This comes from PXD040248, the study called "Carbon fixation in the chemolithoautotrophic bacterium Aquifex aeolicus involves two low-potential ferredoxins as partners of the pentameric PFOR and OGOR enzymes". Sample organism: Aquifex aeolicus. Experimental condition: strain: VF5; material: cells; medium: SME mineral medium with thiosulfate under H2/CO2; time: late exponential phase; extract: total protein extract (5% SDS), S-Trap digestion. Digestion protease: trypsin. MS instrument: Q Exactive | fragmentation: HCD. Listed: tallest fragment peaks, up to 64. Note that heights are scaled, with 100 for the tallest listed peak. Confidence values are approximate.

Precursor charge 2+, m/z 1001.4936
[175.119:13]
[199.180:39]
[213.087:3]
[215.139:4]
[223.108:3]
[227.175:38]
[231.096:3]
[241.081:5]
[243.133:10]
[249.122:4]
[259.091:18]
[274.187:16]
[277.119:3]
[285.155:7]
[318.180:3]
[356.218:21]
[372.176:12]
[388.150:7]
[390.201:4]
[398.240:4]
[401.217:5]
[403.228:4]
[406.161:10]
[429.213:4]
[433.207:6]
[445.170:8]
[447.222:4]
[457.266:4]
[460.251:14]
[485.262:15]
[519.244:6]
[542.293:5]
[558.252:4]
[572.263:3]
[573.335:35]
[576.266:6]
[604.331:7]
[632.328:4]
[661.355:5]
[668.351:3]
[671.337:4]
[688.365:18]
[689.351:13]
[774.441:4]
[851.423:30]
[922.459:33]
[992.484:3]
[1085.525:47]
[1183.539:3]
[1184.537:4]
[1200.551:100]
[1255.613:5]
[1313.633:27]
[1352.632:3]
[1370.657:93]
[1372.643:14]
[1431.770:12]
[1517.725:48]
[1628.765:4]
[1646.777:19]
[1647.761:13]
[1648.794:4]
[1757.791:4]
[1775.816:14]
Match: LLEEFGIDYAYDLGEVR
Match confidence: 0.99
Mods: none
Chemical formula: C92H136N20O30
Mass error: -0.2 ppm
Cleavages seen: 15 of 16
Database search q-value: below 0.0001
Protein match: ATP phosphoribosyltransferase regulatory subunit (hisZ, O67223)
Residues: 224-240
Assignments:
* 175.119 = y1
* 199.180 = a2
* 215.139 = internal-LE-CO
* 227.175 = b2
* 231.096 = internal-EE-CO
* 241.081 = internal-EE-H2O
* 243.133 = internal-LE
* 249.122 = internal-EF-CO
* 259.091 = internal-EE
* 274.187 = y2
* 277.119 = internal-EF
* 318.180 = internal-FGI
* 356.218 = b3
* 372.176 = internal-LEE
* 388.150 = internal-EEF-H2O
* 403.228 = y3
* 406.161 = internal-EEF
* 433.207 = internal-FGID
* 447.222 = internal-EFGI
* 457.266 = a4
* 460.251 = y4
* 485.262 = b4
* 519.244 = internal-LEEF
* 573.335 = y5
* 604.331 = a5
* 632.328 = b5
* 661.355 = a6
* 671.337 = b6-H2O
* 688.365 = y6
* 689.351 = b6
* 851.423 = y7
* 922.459 = y8
* 992.484 = p-H2O++
* 1085.525 = y9
* 1200.551 = y10
* 1313.633 = y11
* 1370.657 = y12
* 1517.725 = y13
* 1628.765 = y14-H2O
* 1646.777 = y14
* 1757.791 = y15-H2O
* 1775.816 = y15